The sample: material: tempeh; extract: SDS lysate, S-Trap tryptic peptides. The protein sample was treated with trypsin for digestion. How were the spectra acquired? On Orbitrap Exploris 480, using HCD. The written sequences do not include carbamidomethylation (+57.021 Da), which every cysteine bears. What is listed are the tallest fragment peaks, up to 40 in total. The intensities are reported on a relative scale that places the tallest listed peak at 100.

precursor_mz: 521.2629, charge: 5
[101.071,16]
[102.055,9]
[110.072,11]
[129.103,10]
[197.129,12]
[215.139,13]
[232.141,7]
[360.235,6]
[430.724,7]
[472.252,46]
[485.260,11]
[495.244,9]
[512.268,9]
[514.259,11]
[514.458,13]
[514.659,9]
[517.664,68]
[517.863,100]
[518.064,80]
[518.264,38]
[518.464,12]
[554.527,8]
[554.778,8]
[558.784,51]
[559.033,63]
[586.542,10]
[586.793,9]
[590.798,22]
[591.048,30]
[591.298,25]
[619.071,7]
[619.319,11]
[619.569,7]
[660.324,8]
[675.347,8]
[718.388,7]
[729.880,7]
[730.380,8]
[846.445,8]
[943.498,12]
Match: ELQPRPFPRPEEHEGEQWKGR (0.90)
Mods: none | Elemental formula: C115H172N36O34 | Error: -2.1 ppm | Share of listed intensity explained: 50% | Backbone bonds with an ion: 5 of 20 | Precursor neutral mass: 2601.278 Da
Ion assignments:
[101.071,16] <immonium Q>
[102.055,9] <a1>
[110.072,11] <immonium H>
[129.103,10] <?>
[197.129,12] <?>
[215.139,13] <a2>
[232.141,7] <y2>
[360.235,6] <y3>
[430.724,7] <y7²⁺>
[472.252,46] <?>
[485.260,11] <?>
[495.244,9] <y8²⁺>
[512.268,9] <?>
[514.259,11] <?>
[514.458,13] <?>
[514.659,9] <?>
[517.664,68] <precursor-H2O⁵⁺>
[517.863,100] <precursor-NH3⁵⁺>
[518.064,80] <precursor-NH3⁵⁺ M+1>
[518.264,38] <precursor-NH3⁵⁺ M+2>
[518.464,12] <precursor-NH3⁵⁺ M+3>
[554.527,8] <?>
[554.778,8] <?>
[558.784,51] <?>
[559.033,63] <?>
[586.542,10] <?>
[586.793,9] <?>
[590.798,22] <?>
[591.048,30] <?>
[591.298,25] <?>
[619.071,7] <?>
[619.319,11] <?>
[619.569,7] <?>
[660.324,8] <y16³⁺>
[675.347,8] <?>
[718.388,7] <?>
[729.880,7] <b12-H2O²⁺>
[730.380,8] <b12-H2O²⁺ M+1>
[846.445,8] <?>
[943.498,12] <?>